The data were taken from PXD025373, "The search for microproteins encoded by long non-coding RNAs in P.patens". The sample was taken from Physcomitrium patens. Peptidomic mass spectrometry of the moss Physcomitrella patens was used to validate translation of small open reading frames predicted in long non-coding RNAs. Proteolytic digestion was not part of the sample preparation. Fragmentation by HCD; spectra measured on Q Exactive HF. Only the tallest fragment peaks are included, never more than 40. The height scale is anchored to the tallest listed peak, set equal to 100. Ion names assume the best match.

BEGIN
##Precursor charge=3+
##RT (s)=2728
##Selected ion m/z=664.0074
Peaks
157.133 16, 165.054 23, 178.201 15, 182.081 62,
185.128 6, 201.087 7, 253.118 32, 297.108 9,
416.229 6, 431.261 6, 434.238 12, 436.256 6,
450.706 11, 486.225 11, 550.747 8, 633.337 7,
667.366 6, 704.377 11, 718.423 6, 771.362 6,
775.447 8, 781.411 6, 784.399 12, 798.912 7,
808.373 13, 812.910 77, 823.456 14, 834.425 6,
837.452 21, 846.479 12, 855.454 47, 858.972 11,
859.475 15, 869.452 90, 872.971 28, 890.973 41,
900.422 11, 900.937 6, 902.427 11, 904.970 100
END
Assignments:
157.133: internal-LA-28
182.081: y1
185.128: internal-LA
201.087: internal-AE
253.118: y2
667.366: b12(2+)
718.423: b6
775.447: b7
784.399: b14(2+)
812.910: b15(2+)
846.479: b8
869.452: b16(2+)
904.970: b17(2+)
Best hit: SVRVYLGAETTRSM[Oxidation]GLAY
Reliability: 0.90
Other candidates: none found
Formula: C86H140N24O28S
Theoretical neutral mass: 1988.9990 Da
Explained intensity: 54%
Bond coverage: 8 of 17
Taxon: Physcomitrium patens
Observed mass: 1989.000 Da
Stretches of unproven order: S1-L6, E9-R12, S13-M14